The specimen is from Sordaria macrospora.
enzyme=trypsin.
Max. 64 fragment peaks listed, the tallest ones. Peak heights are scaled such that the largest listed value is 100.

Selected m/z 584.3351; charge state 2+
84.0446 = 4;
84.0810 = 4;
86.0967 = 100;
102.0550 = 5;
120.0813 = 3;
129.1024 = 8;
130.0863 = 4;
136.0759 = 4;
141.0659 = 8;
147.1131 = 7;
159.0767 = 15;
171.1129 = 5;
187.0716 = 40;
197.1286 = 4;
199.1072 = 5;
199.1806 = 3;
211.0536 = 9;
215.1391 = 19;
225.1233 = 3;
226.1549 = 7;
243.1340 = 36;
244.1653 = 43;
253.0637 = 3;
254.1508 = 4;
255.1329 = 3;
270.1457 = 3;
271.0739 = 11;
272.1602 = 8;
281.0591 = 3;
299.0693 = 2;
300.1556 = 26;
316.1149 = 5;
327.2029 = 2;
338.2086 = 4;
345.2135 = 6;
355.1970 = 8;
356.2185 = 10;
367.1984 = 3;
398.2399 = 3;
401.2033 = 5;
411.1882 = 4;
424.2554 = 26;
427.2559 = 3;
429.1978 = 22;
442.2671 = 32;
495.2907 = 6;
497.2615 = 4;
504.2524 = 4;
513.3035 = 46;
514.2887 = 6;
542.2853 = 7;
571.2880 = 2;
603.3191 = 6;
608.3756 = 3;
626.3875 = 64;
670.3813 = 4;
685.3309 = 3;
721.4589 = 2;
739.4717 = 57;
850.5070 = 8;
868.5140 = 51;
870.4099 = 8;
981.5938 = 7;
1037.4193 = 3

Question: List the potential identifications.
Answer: GEIEIIAPTPK, firm

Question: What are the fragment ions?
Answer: [(147.1131, "y1+"), (244.1653, "y2+"), (345.2135, "y3+"), (442.2671, "y4+"), (513.3035, "y5+"), (626.3875, "y6+"), (739.4717, "y7+"), (868.5140, "y8+"), (981.5938, "y9+"), (187.0716, "b2+"), (300.1556, "b3+"), (429.1978, "b4+"), (542.2853, "b5+"), (129.1024, "y1-H2O+"), (130.0863, "y1-NH3+"), (226.1549, "y2-H2O+"), (327.2029, "y3-H2O+"), (424.2554, "y4-H2O+"), (495.2907, "y5-H2O+"), (608.3756, "y6-H2O+"), (721.4589, "y7-H2O+"), (850.5070, "y8-H2O+"), (411.1882, "b4-H2O+"), (159.0767, "a2+"), (272.1602, "a3+"), (401.2033, "a4+"), (514.2887, "a5+"), (171.1129, "PT-CO internal"), (199.1072, "PT internal"), (215.1391, "EI-CO internal"), (225.1233, "EI-H2O internal"), (243.1340, "EI internal"), (270.1457, "APT internal"), (338.2086, "IEI-H2O internal"), (356.2185, "IEI internal"), (367.1984, "APTP internal"), (427.2559, "EIIA internal"), (84.0446, "immonium E-H2O"), (84.0810, "immonium K-NH3"), (86.0967, "immonium L/I"), (102.0550, "immonium E")]

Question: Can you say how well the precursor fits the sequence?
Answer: With a calculated m/z of 584.3346, the error comes to +0.8 ppm.